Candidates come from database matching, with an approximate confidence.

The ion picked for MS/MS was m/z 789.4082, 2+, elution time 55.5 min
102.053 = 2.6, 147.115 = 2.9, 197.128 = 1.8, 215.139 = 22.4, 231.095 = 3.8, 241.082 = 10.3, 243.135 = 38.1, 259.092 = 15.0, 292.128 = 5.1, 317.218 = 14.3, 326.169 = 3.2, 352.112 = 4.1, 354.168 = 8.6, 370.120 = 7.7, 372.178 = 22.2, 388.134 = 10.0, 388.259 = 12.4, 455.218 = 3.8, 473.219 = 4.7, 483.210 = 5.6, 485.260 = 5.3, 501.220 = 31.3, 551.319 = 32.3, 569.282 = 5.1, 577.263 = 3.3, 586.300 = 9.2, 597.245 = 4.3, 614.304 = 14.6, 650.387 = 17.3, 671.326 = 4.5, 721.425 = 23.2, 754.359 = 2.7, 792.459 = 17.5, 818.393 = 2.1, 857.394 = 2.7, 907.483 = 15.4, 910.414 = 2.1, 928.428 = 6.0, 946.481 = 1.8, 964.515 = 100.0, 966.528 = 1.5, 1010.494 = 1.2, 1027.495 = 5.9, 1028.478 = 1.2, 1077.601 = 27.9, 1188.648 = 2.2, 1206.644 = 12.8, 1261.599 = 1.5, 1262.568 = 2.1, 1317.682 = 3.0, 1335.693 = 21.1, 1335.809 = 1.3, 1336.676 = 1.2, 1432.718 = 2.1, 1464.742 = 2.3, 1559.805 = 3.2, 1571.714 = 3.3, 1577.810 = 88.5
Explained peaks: 147.12 y1; 317.22 y3; 388.26 y4; 551.32 y5; 650.39 y6; 721.43 y7; 792.46 y8; 907.48 y9; 964.52 y10; 1077.60 y11; 1206.64 y12; 1335.69 y13; 1464.74 y14; 243.14 b2; 372.18 b3; 501.22 b4; 614.30 b5; 671.33 b6; 857.39 b8; 928.43 b9; 1027.50 b10; 1261.60 b12; 1317.68 y13-18; 354.17 b3-18; 483.21 b4-18; 910.41 b9-18; 215.14 a2; 1577.81 precursor; 241.08 internal EE-18; 259.09 internal EE; 292.13 internal YAG; 388.13 internal EEE
Suggested sequence: IEEELGDAAVYAGLK
Certainty: 99%
Modifications: none
Calculated mass: 1576.7985 Da
Share of listed intensity explained: 88%
Bond coverage: 13 of 14
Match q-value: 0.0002
Order taken from the database: G13-L14

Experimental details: The proteins had been digested by trypsin. These spectra were measured on TripleTOF 5600.